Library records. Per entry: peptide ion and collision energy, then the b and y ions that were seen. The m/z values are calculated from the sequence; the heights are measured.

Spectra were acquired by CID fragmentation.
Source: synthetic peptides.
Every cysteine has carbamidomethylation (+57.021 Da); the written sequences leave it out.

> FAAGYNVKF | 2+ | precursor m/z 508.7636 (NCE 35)
-----
166.086|11 y1+
219.113|42 b2+
290.150|10 b3+
294.181|18 y2+
347.171|4 b4+
393.250|4 y3+
399.711|10 y7++
426.224|11 b8++
435.229|8 y8++
624.278|16 b6+
670.356|9 y5+
723.346|24 b7+
727.377|29 y6+
798.414|100 y7+
851.441|23 b8+
869.452|6 y8+
-----

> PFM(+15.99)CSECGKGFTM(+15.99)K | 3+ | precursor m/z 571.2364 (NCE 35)
-----
245.128|16 b2+
392.164|13 b3+
395.196|3 y3+
472.720|26 y8++
537.241|6 y9++
542.264|6 y4+
552.195|10 b4+
557.212|6 b9++
580.757|6 y10++
599.286|19 y5+
639.227|6 b5+
659.257|6 b11++
660.773|32 y11++
727.381|6 y6+
734.290|100 y12++
768.269|13 b6+
783.298|10 b13++
784.402|10 y7+
807.825|45 y13++
928.300|3 b7+
944.433|3 y8+
-----

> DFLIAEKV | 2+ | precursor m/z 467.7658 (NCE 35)
-----
246.181|10 y2+
263.103|22 b2+
280.176|1 y5++
336.718|12 y6++
375.224|12 y3+
376.187|35 b3+
409.226|100 b7++
410.252|25 y7++
446.261|69 y4+
489.271|27 b4+
559.345|37 y5+
560.308|22 b5+
672.429|29 y6+
689.350|24 b6+
817.445|49 b7+
819.497|2 y7+
-----

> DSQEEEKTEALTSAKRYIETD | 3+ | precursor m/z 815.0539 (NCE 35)
-----
331.125|3 b3+
460.167|8 b4+
462.743|3 y7++
498.261|3 y8++
538.723|5 b9++
541.777|6 y9++
574.241|6 b10++
589.210|14 b5+
592.301|8 y10++
630.783|6 b11++
640.282|6 y5+
648.843|9 y11++
681.307|8 b12++
684.362|22 y12++
718.253|15 b6+
724.823|5 b13++
748.883|49 y13++
760.342|6 b14++
796.384|28 y6+
799.407|25 y14++
846.348|2 b7+
863.455|38 y15++
902.440|11 b16++
924.479|14 y7+
927.976|100 y16++
947.395|3 b8+
983.971|38 b17++
992.497|54 y17++
995.516|12 y8+
1040.513|35 b18++
1057.018|60 y18++
1076.438|8 b9+
1082.548|15 y9+
1105.035|32 b19++
1121.048|5 y19++
1147.475|14 b10+
1155.558|3 b20++
1164.564|2 y20++
1183.595|12 y10+
1260.559|3 b11+
1296.679|2 y11+
1367.717|3 y12+
-----

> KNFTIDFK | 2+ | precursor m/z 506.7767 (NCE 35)
-----
147.113|2 y1+
243.145|1 b2+
294.181|91 y2+
390.214|1 b3+
409.208|3 y3+
442.729|2 y7++
491.261|2 b4+
522.292|1 y4+
604.345|2 b5+
623.340|4 y5+
719.372|100 b6+
770.408|9 y6+
866.441|5 b7+
884.451|36 y7+
-----

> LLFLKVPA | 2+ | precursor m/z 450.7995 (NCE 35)
-----
187.108|10 y2+
227.175|39 b2+
286.176|2 y3+
337.715|12 y6++
374.244|10 b3+
394.257|3 y7++
406.276|4 b7++
414.271|8 y4+
487.328|4 b4+
527.355|16 y5+
615.423|2 b5+
674.424|100 y6+
714.491|15 b6+
787.508|2 y7+
-----

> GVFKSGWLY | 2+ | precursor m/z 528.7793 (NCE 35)
-----
157.097|4 b2+
182.081|50 y1+
288.661|2 b6++
295.165|27 y2+
304.166|5 b3+
381.700|10 b7++
432.261|7 b4+
438.242|14 b8++
450.734|35 y7++
481.245|7 y3+
500.269|48 y8++
519.293|45 b5+
576.314|6 b6+
625.298|7 y5+
753.393|7 y6+
762.393|35 b7+
875.477|100 b8+
900.461|38 y7+
-----

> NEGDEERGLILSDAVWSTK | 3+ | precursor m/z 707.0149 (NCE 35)
-----
244.093|7 b2+
248.160|4 y2+
335.193|12 y3+
416.141|3 b4+
447.222|2 y8++
500.720|17 b9++
503.764|12 y9++
521.272|28 y4+
545.184|2 b5+
557.262|34 b10++
560.306|7 y10++
613.804|43 b11++
616.848|1 y11++
620.340|18 y5+
657.320|10 b12++
674.226|2 b6+
691.377|14 y6+
714.834|2 b13++
750.352|18 b14++
787.930|5 y14++
799.886|28 b15++
806.404|28 y7+
830.328|2 b7+
852.452|10 y15++
887.349|1 b8+
893.436|100 y8+
909.965|9 y16++
936.442|14 b17++
938.476|99 y17++
986.966|3 b18++
1000.433|19 b9+
1002.997|3 y18++
1006.520|40 y9+
1113.517|17 b10+
1119.604|12 y10+
1226.601|2 b11+
-----